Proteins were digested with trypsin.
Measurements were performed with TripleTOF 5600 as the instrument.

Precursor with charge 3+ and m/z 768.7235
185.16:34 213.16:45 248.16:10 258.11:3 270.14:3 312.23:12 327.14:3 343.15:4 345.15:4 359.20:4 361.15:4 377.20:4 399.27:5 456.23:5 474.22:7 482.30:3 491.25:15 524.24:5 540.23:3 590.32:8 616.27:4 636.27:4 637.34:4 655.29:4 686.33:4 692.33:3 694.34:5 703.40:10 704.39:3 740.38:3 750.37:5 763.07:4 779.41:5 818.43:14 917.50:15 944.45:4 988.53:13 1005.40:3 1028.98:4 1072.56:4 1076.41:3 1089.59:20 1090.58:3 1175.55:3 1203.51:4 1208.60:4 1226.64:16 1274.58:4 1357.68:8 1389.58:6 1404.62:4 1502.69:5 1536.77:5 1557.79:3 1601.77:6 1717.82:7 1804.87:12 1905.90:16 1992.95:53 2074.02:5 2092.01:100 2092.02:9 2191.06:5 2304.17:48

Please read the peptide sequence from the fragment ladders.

The uncharged mass of the precursor at m/z 768.7235 (3+) is 2303.149 Da.

The y-ion series, read from the C-terminus, with a start of 19.018 (water plus a proton):
y2 248.16: +229.14 = a gap that could be K + T
y3 377.20: +129.04 = E
y4 491.25: +114.05 = N
y5 590.32: +99.07 = V
y6 703.40: +113.08 = L/I
y7 818.43: +115.03 = D
y8 917.50: +99.07 = V
y9 988.53: +71.03 = A
y10 1089.59: +101.06 = T
y11 1226.64: +137.05 = H
y12 1357.68: +131.04 = M
y14 1557.79: +200.11 = a gap that could be L/I + S, or T + V
y15 1717.82: +160.03 = C(+57.02)
y16 1804.87: +87.05 = S
y17 1905.90: +101.03 = T
y18 1992.95: +87.05 = S
y19 2092.01: +99.06 = V
y20 2191.06: +99.05 = V
Remaining mass between the last y ion and MH+: 113.10 = L/I

Beginning at a proton (1.007), read the b ions from the N-terminus:
b2 213.16: +212.15 = a gap that could be L/I + V
b3 312.23: +99.07 = V
b4 399.27: +87.04 = S
b ion 1601.77: +1202.50 = a gap, left open

Result: LVVSTSC[+57.0215]<200.11>MHTAVDLVNE<229.14>, incomplete where a mass is shown. L is written for L/I.

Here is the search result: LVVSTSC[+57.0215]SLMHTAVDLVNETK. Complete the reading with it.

SL accounts for the 200.11 gap (calc. 200.116).
TK accounts for the 229.14 gap (calc. 229.143).
The whole peptide comes to 2303.150 Da, against 2303.149 measured.

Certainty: very strong, 99%
Interpreted peaks: {"a2": 185.16, "b2": 213.16, "y2": 248.16, "b3": 312.23, "y3-H2O": 359.20, "internal C[+57.0215]SL": 361.15, "y3": 377.20, "b4": 399.27, "y4-NH3": 474.22, "b5-H2O": 482.30, "y4": 491.25, "y5": 590.32, "b13^2": 694.34, "y6": 703.40, "y14^2": 779.41, "y7": 818.43, "y8": 917.50, "y17-H2O^2": 944.45, "y9": 988.53, "y10-NH3": 1072.56, "y10": 1089.59, "y11": 1226.64, "y12": 1357.68, "y14": 1557.79, "b15": 1601.77, "y15": 1717.82, "y16": 1804.87, "y17": 1905.90, "y18": 1992.95, "y19-H2O": 2074.02, "y19": 2092.01, "y20": 2191.06, "p": 2304.17}